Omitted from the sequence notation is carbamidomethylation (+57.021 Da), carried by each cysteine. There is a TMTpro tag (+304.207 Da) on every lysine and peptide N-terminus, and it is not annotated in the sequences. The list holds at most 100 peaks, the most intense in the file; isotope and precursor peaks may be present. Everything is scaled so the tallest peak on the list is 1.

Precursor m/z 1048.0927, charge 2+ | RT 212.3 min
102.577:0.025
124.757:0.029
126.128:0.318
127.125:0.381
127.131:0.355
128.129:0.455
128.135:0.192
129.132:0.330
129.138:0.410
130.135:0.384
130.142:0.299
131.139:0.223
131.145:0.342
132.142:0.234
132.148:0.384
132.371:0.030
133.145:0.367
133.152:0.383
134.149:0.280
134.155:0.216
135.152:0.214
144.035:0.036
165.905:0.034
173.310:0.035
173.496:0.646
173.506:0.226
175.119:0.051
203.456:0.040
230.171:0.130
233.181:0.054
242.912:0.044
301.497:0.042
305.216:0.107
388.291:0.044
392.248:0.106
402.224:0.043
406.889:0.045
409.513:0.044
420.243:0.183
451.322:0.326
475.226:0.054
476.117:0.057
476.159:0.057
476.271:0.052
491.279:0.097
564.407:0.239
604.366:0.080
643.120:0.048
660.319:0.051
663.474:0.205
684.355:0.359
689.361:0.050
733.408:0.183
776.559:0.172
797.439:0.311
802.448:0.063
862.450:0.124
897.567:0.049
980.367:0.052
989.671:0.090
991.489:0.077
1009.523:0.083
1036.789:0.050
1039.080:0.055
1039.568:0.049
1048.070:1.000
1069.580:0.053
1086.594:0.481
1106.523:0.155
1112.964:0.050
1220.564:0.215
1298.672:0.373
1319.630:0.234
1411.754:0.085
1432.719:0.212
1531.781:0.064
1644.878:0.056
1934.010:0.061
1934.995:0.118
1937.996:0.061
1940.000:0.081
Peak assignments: tag reporter at 126.128; tag reporter at 127.125; tag reporter at 127.131; tag reporter at 128.129; tag reporter at 128.135; tag reporter at 129.132; tag reporter at 129.138; tag reporter at 130.135; tag reporter at 130.142; tag reporter at 131.139; tag reporter at 131.145; tag reporter at 132.142; tag reporter at 132.148; tag reporter at 133.145; tag reporter at 133.152; tag reporter at 134.149; tag reporter at 134.155; tag reporter at 135.152; whole tag at 305.216; a1 at 392.248; b1 at 420.243; y1 at 451.322; b2 at 491.279; y2 at 564.407; b3 at 604.366; y3 at 663.474; b4 at 733.408; y4 at 776.559; b5 at 862.450; y6 at 989.671; b6 at 991.489; p-H2O++ at 1039.080; b7 at 1106.523; b8 at 1220.564; b9 at 1319.630; b10 at 1432.719; b11 at 1531.781; b12 at 1644.878
Assignment: DALEEEDNVLVLK
Match probability: 99%
Protein's organism: Mus musculus
Measured neutral mass: 2094.171 Da
Cleavage: one end was not made by the enzyme

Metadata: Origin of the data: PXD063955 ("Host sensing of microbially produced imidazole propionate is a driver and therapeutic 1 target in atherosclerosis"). Species of origin: Mus musculus. Proteolytic enzyme: trypsin. The fragmentation method was HCD, and the measurements were made on Orbitrap Fusion.